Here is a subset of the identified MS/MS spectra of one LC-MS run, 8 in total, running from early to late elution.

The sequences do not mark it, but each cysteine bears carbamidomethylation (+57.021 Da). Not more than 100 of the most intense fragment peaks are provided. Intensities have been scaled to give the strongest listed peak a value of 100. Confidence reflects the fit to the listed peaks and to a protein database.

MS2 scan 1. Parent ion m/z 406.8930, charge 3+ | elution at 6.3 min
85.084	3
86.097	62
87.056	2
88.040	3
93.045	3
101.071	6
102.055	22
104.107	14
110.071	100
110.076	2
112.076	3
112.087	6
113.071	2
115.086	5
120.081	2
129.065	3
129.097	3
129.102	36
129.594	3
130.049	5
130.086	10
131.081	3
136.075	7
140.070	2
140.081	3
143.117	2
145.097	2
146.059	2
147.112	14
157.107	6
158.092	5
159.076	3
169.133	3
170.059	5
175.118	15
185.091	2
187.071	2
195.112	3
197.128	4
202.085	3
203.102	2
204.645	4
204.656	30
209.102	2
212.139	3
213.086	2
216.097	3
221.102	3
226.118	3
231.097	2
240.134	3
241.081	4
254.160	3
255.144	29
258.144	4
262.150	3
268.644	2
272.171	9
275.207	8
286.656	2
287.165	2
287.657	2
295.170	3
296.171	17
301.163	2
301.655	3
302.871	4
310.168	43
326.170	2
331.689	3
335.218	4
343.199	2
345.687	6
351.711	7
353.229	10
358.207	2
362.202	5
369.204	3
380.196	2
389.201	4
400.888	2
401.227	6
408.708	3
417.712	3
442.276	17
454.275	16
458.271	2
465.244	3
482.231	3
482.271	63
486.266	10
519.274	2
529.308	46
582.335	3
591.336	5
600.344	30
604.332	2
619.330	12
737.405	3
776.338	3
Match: RPVEHASGLPR - 0.99
Modified residues: none | Intensity explained: 66% | Order not shown by the fragments: R1-P2
Fragment ions: immonium L/I 86.097, immonium E 102.055, immonium H 110.071, immonium R-NH3 112.087, AS-CO internal 131.081, y1-H2O 157.107, y1-NH3 158.092, AS internal 159.076, PV-CO internal 169.133, y1 175.118, PV internal 197.128, HA internal 209.102, ASG internal 216.097, SGL-H2O internal 240.134, b2 254.160, y2-NH3 255.144, SGL internal 258.144, y2 272.171, b5-H2O^2 301.163, b5-NH3^2 301.655, b5^2 310.168, PVE internal 326.170, b3-H2O 335.218, b6^2 345.687, b3 353.229, y7^2 369.204, b7-H2O^2 380.196, b7^2 389.201, p-H2O^3 400.888, b8-H2O^2 408.708, b8^2 417.712, y4 442.276, a4 454.275, b4-NH3 465.244, b4 482.271, y5 529.308, y6-H2O 582.335, a5 591.336, y6 600.344, b5 619.330, y7 737.405

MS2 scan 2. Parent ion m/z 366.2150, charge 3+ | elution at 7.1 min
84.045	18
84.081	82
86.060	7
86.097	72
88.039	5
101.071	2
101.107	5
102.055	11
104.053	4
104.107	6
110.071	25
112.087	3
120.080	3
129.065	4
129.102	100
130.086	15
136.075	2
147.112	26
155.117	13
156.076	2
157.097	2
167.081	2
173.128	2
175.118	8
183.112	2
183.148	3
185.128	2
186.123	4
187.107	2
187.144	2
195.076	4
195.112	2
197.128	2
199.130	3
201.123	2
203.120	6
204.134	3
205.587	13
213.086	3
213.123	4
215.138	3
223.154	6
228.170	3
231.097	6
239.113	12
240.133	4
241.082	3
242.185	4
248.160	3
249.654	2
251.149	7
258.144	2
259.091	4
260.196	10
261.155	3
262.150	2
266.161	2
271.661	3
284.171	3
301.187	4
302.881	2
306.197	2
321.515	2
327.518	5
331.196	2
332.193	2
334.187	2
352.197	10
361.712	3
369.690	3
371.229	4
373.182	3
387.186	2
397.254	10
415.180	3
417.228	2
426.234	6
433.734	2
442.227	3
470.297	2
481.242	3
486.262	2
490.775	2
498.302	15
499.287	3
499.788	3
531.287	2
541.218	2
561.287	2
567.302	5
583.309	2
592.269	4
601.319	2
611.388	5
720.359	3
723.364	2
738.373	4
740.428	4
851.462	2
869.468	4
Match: VKEEITHIK - 0.99
Modified residues: none | Intensity explained: 64% | Order not shown by the fragments: none
Fragment ions: immonium E-H2O 84.045, immonium K-NH3 84.081, immonium L/I 86.097, immonium K 101.107, immonium E 102.055, immonium H 110.071, y1-H2O 129.102, y1-NH3 130.086, y1 147.112, y3^2 199.130, b2 228.170, y2-H2O 242.185, y4^2 249.654, y2 260.196, y5^2 306.197, ITH-H2O internal 334.187, ITH internal 352.197, y6-H2O^2 361.712, KEE internal 387.186, y3 397.254, y7-H2O^2 426.234, EITH internal 481.242, y8-NH3^2 490.775, y4 498.302, y8^2 499.287, y8^2+i 499.788, y5 611.388, y6 740.428, y7-H2O 851.462, y7 869.468

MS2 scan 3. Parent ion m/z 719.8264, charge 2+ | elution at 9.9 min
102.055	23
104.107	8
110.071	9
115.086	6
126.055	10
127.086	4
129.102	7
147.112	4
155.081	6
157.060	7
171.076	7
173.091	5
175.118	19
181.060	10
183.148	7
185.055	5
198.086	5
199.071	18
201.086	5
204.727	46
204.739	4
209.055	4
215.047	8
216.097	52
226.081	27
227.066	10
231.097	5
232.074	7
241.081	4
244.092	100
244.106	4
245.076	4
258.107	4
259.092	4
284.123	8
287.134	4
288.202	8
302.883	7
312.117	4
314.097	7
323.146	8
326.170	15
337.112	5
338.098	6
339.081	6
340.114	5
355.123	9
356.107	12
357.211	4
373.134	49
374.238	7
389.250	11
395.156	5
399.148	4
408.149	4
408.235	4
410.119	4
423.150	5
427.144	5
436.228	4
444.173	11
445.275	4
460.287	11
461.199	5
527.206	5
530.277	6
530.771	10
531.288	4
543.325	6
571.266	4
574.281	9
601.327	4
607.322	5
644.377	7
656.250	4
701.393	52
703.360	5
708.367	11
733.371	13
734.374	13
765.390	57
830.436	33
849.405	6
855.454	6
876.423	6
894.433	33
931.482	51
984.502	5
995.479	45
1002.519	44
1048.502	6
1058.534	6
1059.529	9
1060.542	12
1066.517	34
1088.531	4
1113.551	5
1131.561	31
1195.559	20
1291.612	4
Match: NEEATEGTM[Oxidation]ATLR - 0.99
Modified residues: oxidation on M9 | Intensity explained: 65% | Order not shown by the fragments: N1-E2
Fragment ions: immonium E 102.055, AT-H2O internal 155.081, AT internal 173.091, y1 175.118, EA internal 201.086, a2 216.097, b2-H2O 226.081, b2-NH3 227.066, TE internal 231.097, EE-H2O internal 241.081, b2 244.092, EE internal 259.092, y2 288.202, b3-H2O 355.123, b3-NH3 356.107, b3 373.134, y3 389.250, b4-NH3 427.144, b4 444.173, y4 460.287, b5-H2O 527.206, y5-CH4SO 543.325, y5 607.322, b6-H2O 656.250, y7-CH4SO 701.393, y6 708.367, y7 765.390, y8-CH4SO 830.436, y8-H2O 876.423, y8 894.433, y9-CH4SO 931.482, y9 995.479, y10-CH4SO 1002.519, y10-H2O 1048.502, y10 1066.517, y11-CH4SO 1131.561, y11 1195.559

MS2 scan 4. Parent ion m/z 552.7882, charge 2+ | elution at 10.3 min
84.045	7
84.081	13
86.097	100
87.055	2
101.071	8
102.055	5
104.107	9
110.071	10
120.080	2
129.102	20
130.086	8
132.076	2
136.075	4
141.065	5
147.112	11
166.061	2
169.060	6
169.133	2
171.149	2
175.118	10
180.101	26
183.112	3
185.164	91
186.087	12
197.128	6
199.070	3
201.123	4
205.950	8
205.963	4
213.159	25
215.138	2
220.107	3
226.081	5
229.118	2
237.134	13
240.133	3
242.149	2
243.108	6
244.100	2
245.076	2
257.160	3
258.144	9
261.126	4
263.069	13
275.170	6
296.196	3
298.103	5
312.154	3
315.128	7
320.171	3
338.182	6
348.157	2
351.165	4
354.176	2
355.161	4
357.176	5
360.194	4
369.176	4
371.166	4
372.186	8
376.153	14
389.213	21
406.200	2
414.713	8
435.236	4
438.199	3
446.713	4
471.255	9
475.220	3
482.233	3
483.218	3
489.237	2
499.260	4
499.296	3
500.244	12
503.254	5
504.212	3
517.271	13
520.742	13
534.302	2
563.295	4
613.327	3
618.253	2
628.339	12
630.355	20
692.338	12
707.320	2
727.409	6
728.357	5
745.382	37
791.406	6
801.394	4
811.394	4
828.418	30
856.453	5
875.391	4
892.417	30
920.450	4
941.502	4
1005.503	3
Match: VLM[Oxidation]DLQNQK - 0.99
Modified residues: oxidation on M3 | Intensity explained: 68% | Order not shown by the fragments: none
Fragment ions: immonium Q-NH3 84.045, immonium K-NH3 84.081, immonium L/I 86.097, immonium N 87.055, immonium Q 101.071, y1-H2O 129.102, y1-NH3 130.086, y1 147.112, a2 185.164, DL-CO internal 201.123, b2 213.159, DL internal 229.118, LQ internal 242.149, QN internal 243.108, y2-H2O 257.160, y2-NH3 258.144, LM[Oxidation] internal 261.126, M[Oxidation]D internal 263.069, y2 275.170, b3-CH4SO 296.196, DLQ internal 357.176, b3 360.194, QNQ internal 371.166, y3-NH3 372.186, LM[Oxidation]D internal 376.153, y3 389.213, y7-CH4SO^2 414.713, y7-NH3^2 438.199, y7^2 446.713, y8-CH4SO^2 471.255, b4 475.220, LM[Oxidation]DL internal 489.237, y4-H2O 499.260, y4-NH3 500.244, y8^2 503.254, M[Oxidation]DLQ internal 504.212, y4 517.271, y5-NH3 613.327, y5 630.355, y6-NH3 728.357, y6 745.382, y7-CH4SO 828.418, y7-NH3 875.391, y7 892.417, y8-CH4SO 941.502, y8 1005.503

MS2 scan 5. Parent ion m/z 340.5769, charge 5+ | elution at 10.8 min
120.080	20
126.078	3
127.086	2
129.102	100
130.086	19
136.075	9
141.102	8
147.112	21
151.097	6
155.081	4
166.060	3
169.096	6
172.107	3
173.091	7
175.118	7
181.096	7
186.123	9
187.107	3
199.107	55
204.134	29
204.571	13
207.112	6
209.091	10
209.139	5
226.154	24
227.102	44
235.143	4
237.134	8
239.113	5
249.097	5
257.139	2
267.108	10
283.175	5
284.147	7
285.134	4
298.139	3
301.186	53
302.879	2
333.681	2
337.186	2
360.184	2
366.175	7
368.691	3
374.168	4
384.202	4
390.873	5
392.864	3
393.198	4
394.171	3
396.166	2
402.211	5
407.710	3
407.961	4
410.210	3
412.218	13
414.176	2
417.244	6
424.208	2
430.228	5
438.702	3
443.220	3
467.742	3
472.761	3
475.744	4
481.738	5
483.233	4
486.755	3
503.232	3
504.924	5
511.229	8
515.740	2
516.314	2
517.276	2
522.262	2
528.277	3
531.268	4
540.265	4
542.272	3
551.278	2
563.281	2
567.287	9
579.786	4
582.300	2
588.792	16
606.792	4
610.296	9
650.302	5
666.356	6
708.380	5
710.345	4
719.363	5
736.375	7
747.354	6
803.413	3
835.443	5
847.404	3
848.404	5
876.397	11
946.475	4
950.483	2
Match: APEPKPEFHVHEPGK - 0.99
Modified residues: none | Intensity explained: 52% | Order not shown by the fragments: A1-P2, P4-K5
Fragment ions: immonium F 120.080, y1-H2O 129.102, y1-NH3 130.086, a2 141.102, y1 147.112, y3^2 151.097, b2 169.096, y2-H2O 186.123, y2-NH3 187.107, y2 204.134, y3-H2O 283.175, y5^2 284.147, b3 298.139, y3 301.186, y6^2 333.681, VHE internal 366.175, PEF internal 374.168, FHV internal 384.202, y10^3 392.864, EFH-H2O internal 396.166, y7^2 402.211, y4-H2O 412.218, EFH internal 414.176, y4 430.228, y8^2 475.744, HVHE internal 503.232, PEFH internal 511.229, y9^2 540.265, y5 567.287, y10-H2O^2 579.786, y10^2 588.792, PEFHV internal 610.296, y6 666.356, PKPEFH internal 736.375, PEFHVH internal 747.354, y7 803.413, y8 950.483

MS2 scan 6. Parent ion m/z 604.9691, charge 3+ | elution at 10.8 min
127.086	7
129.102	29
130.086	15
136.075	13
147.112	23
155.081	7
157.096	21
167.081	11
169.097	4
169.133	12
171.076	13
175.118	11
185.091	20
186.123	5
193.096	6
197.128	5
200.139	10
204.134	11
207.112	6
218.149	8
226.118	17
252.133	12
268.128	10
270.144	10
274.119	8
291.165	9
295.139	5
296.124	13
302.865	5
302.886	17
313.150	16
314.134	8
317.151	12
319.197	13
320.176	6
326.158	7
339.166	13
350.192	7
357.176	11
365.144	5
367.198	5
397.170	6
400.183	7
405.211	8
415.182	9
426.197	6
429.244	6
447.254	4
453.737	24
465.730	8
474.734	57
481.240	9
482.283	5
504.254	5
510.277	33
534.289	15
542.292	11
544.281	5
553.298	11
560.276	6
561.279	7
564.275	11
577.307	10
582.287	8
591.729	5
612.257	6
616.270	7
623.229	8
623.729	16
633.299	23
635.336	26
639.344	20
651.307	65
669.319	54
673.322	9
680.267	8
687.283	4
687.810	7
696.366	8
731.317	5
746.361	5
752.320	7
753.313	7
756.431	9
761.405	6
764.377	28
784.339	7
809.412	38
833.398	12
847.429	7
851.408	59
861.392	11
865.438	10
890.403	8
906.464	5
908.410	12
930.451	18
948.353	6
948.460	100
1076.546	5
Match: SPQPATSPVPSETSQTAK - 0.99
Modified residues: none | Intensity explained: 58% | Order not shown by the fragments: S1-P2, P4-A5, P8-V9
Fragment ions: y1-H2O 129.102, y1-NH3 130.086, y1 147.112, a2 157.096, b2-H2O 167.081, PA internal 169.097, PV-CO internal 169.133, b2 185.091, PV internal 197.128, y2-H2O 200.139, y2 218.149, PQ internal 226.118, PAT-H2O internal 252.133, PAT internal 270.144, b3-H2O 295.139, b3-NH3 296.124, b3 313.150, PSE internal 314.134, y3 319.197, PATS internal 357.176, PSET internal 415.182, y4-H2O 429.244, y4 447.254, y9-H2O^2 465.730, y9^2 474.734, b5 481.240, y5 534.289, PATSPV internal 553.298, b6-H2O 564.275, b6 582.287, y6 635.336, b7-H2O 651.307, b7 669.319, y7-H2O 746.361, y7 764.377, y8-H2O 833.398, b9-H2O 847.429, y8 851.408, b9 865.438, y9-H2O 930.451, y9 948.460

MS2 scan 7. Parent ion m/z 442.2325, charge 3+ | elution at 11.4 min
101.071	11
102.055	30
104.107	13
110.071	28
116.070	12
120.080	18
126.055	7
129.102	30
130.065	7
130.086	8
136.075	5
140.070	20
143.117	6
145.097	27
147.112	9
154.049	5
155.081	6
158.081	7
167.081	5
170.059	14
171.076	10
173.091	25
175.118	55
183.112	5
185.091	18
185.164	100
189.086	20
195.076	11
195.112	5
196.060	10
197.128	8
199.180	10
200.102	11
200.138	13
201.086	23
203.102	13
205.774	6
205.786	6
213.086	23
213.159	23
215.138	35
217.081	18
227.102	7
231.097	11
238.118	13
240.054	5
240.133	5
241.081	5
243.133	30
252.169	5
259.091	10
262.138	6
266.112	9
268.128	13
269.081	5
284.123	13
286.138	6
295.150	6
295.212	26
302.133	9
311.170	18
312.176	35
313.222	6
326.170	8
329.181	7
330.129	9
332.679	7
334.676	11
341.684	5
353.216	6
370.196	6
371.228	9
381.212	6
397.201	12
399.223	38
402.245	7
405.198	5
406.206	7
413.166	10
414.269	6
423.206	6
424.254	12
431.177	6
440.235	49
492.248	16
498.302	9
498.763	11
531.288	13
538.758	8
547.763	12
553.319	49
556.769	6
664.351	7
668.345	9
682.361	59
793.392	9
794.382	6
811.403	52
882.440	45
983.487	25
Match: VLETAEEIQHR - 0.99
Modified residues: none | Intensity explained: 59% | Order not shown by the fragments: V1-L2
Fragment ions: immonium Q 101.071, immonium E 102.055, immonium H 110.071, TA-CO internal 145.097, TA-H2O internal 155.081, TA internal 173.091, y1 175.118, a2 185.164, AE internal 201.086, ET-CO internal 203.102, ET-H2O internal 213.086, b2 213.159, LE-CO internal 215.138, ET internal 231.097, EE-H2O internal 241.081, LE internal 243.133, EE internal 259.091, ETA-H2O internal 284.123, y2-NH3 295.150, ETA internal 302.133, y2 312.176, AEE internal 330.129, y5-H2O^2 332.679, y5^2 341.684, y6-H2O^2 397.201, y6^2 406.206, y3-NH3 423.206, ETAE internal 431.177, y3 440.235, y8^2 492.248, y9-H2O^2 547.763, y4 553.319, y9^2 556.769, y5-H2O 664.351, y5 682.361, y6-H2O 793.392, y6-NH3 794.382, y6 811.403, y7 882.440, y8 983.487

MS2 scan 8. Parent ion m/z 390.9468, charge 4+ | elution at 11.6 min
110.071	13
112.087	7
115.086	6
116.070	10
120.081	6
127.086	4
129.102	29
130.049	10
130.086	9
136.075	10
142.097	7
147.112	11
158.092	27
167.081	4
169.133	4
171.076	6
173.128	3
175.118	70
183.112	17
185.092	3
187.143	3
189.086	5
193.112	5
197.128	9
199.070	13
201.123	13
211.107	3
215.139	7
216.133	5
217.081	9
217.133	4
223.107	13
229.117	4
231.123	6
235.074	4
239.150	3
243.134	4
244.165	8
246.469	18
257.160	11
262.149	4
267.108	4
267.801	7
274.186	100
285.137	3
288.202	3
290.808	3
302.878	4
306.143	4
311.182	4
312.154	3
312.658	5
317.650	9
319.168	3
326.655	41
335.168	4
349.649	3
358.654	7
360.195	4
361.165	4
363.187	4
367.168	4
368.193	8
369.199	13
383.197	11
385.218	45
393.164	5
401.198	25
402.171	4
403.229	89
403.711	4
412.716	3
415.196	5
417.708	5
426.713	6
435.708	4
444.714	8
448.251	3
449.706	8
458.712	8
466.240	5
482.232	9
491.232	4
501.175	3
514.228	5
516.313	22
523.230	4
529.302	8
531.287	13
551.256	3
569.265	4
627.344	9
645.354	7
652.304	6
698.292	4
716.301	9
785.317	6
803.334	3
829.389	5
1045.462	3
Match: SKHESM[Oxidation]ISELEVR - 0.98
Modified residues: oxidation on M6 | Intensity explained: 58% | Order not shown by the fragments: S1-K2, H3-E4
Fragment ions: immonium H 110.071, immonium R-NH3 112.087, y1-NH3 158.092, IS-CO internal 173.128, y1 175.118, IS-H2O internal 183.112, ES-CO internal 189.086, y3-H2O^2 193.112, ES-H2O internal 199.070, IS internal 201.123, EV-H2O internal 211.107, EL-CO internal 215.139, b2 216.133, ES internal 217.081, EV internal 229.117, SM[Oxidation] internal 235.074, EL internal 243.134, y2-NH3 257.160, HE internal 267.108, y2 274.186, b5^2 285.137, b8^3 306.143, b6-H2O^2 349.649, b6^2 358.654, y3-H2O 385.218, y3 403.229, b7^2 415.196, b8-H2O^2 449.706, b8^2 458.712, b4 482.232, HESM[Oxidation] internal 501.175, b9-H2O^2 514.228, y4 516.313, b9^2 523.230, b5-H2O 551.256, b5 569.265, y5-H2O 627.344, y5 645.354, b6-CH4SO 652.304, b6-H2O 698.292, b6 716.301, b7 829.389, b9 1045.462

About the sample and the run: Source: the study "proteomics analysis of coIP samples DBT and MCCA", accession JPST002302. This sample is of Mus musculus origin. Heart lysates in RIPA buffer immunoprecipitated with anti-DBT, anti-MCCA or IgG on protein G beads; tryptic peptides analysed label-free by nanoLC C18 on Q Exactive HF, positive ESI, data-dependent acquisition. Conditions of this sample: genotype: wild type; treatment: anti-MCCA antibody pull-down. Protease used: trypsin. The fragments were produced by HCD.